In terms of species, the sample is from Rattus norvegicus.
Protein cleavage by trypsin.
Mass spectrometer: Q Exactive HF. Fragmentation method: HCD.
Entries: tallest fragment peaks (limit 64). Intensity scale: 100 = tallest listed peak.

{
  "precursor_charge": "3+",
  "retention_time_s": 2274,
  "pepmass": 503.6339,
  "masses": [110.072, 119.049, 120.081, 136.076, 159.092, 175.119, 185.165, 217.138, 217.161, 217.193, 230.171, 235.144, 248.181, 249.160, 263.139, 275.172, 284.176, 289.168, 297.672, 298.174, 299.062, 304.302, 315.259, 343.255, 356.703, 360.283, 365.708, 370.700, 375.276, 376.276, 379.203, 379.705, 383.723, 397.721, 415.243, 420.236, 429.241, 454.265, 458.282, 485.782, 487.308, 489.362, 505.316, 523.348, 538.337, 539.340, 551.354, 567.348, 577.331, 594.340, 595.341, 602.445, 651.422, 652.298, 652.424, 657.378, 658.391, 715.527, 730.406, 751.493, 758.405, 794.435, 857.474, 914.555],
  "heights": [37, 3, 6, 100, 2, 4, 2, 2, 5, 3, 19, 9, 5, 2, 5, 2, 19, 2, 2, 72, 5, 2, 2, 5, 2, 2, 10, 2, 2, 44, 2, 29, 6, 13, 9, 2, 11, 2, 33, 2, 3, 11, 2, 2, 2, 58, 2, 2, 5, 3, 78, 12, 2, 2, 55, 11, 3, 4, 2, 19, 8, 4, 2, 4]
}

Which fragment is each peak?
y1 +K[TMT6plex] 376.276
y2 +Y 539.340
y3 +L 652.424
y4 +V 751.493
y5 +Y 914.555
b1 +[TMT6plex]-L 343.255
b2 +N[Deamidated] 458.282
b3 +H 595.341
b3^2 298.174
b4 +Y 758.405
b4^2 379.705
b5 +V 857.474
b5^2 429.241
b6^2 +L 485.782
b3-H2O 577.331
b3-H2O^2 289.168
b4-H2O^2 370.700
b5-H2O^2 420.236
a1 315.259
a3 567.348
a4 730.406
internal YV-CO 235.144
internal YV 263.139
Imm-H 110.072
Imm-Y 136.076
tag ion 230.171

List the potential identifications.
[TMT6plex]-LN[Deamidated]HYVLYK[TMT6plex]
Chance of being right: 0.99

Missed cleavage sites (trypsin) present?
No.

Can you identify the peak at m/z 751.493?
The peak at m/z 751.493 is assigned to y4, which represents the last 4 residues (VLYK), charge 1+.

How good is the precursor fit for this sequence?
Calculation gives m/z 503.6341, hence an error of -0.4 ppm.